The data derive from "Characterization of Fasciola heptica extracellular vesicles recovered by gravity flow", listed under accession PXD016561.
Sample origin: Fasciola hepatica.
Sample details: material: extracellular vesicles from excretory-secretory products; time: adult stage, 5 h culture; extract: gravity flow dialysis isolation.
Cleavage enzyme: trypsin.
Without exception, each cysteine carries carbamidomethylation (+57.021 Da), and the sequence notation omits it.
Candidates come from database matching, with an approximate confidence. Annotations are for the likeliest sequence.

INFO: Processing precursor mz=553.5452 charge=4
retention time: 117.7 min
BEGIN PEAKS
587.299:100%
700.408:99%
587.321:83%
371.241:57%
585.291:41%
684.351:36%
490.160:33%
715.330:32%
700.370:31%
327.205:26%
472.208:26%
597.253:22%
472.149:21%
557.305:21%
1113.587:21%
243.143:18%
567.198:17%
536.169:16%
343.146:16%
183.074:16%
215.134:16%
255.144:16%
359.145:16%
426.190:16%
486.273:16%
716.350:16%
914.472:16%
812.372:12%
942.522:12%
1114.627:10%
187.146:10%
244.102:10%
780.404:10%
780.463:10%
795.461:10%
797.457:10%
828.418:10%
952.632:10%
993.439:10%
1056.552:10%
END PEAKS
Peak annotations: 255.14 = y2-NH3; 327.21 = internal-NIV; 371.24 = y3; 472.21 = b4; 486.27 = y4; 557.31 = y10++; 585.29 = b5; 587.32 = y5; 684.35 = b6; 700.41 = y6; 780.40 = b7-NH3; 795.46 = y7-H2O; 797.46 = b7; 942.52 = y8; 1056.55 = y9; 1113.59 = y10
Leading candidate: IEDNIVITEAGNELLTDVPR
Conf.: firm
Theoretical neutral mass: 2210.1430 Da
Organism: Fasciola hepatica
Residues the ladder does not order: I1-N4, T8-A10, E13-L14, V18-R20